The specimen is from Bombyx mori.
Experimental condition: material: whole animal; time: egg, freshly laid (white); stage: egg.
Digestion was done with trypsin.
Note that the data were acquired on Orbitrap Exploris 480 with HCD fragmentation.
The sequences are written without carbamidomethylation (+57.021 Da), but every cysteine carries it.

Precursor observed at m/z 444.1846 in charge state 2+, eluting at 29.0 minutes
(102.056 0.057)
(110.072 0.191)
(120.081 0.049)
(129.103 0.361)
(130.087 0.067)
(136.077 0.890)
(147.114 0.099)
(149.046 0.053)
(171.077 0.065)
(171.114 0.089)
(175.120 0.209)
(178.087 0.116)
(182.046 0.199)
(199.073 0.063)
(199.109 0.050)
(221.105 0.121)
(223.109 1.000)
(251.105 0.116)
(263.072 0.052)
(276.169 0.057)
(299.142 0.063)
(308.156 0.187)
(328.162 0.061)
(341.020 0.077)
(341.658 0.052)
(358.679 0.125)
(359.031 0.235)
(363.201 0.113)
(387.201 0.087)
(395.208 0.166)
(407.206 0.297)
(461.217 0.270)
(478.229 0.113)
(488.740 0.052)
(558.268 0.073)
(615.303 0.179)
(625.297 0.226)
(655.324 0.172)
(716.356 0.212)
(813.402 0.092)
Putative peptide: DM[+15.9949]FDSTR, probable
Modified residues: oxidation on M2
Molecular formula: C35H54N10O15S
Precursor error: +6.3 ppm
Order not shown by the fragments: D1-M2
Annotated peaks: y(1) = 175.12, y(2) = 276.17, y(3) = 363.20, y(4) = 478.23, y(5) = 625.30, b(2) = 263.07, b(2)-64 = 199.07, immonium F = 120.08